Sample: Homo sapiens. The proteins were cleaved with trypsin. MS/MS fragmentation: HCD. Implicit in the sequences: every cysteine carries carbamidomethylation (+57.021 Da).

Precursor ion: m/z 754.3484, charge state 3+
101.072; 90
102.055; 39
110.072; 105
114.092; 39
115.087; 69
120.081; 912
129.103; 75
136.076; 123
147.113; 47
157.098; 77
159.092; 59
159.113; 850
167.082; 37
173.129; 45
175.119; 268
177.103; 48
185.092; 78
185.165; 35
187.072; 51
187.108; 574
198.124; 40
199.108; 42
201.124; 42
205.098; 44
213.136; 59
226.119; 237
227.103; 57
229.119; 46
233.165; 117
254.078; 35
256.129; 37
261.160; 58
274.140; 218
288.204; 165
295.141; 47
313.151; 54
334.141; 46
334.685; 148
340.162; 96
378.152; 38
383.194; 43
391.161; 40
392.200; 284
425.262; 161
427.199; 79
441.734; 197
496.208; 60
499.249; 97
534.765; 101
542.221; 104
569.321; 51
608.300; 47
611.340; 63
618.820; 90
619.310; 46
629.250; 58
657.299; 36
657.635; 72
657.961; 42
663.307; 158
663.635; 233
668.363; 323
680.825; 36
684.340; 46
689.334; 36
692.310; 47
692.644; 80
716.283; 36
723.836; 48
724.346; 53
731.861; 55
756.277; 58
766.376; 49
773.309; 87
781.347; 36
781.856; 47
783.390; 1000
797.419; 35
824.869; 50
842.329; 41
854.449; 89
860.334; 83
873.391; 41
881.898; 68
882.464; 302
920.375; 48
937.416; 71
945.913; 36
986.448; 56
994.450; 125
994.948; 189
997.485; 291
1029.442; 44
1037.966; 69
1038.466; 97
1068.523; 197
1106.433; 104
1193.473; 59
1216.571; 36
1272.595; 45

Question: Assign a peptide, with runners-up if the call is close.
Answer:
* SVSPQNSDSSGFADVN(deam)GWHLR (prob. 99%)

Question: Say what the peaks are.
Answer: 175.119 [y1], 288.204 [y2], 425.262 [y3], 213.136 [y3^2], 611.340 [y4], 668.363 [y5], 334.685 [y5^2], 783.390 [y6], 392.200 [y6^2], 882.464 [y7], 441.734 [y7^2], 997.485 [y8], 1068.523 [y9], 534.765 [y9^2], 608.300 [y10^2], 723.836 [y13^2], 824.869 [y15^2], 881.898 [y16^2], 994.450 [y18^2], 663.307 [y18^3], 1037.966 [y19^2], 692.310 [y19^3], 187.108 [b2], 274.140 [b3], 499.249 [b5], 937.416 [y17-NH3^2], 256.129 [b3-H2O], 159.113 [a2], 157.098 [int(SP-CO)], 167.082 [int(SP-H2O)], 177.103 [int(GF-CO)], 185.092 [int(SP)], 187.072 [int(AD)], 198.124 [int(PQ-CO)], 205.098 [int(GF)], 226.119 [int(PQ)], 295.141 [int(SPQ-H2O)], 313.151 [int(SPQ)], 334.141 [int(FAD)], 340.162 [int(PQN)], 391.161 [int(GFAD)], 542.221 [int(PQNSD)], 629.250 [int(PQNSDS)], 101.072 [immonium Q], 110.072 [immonium H], 120.081 [immonium F], 159.092 [immonium W], 692.644 [y19^3 isotope], 994.948 [y18^2 isotope], 1038.466 [y19^2 isotope]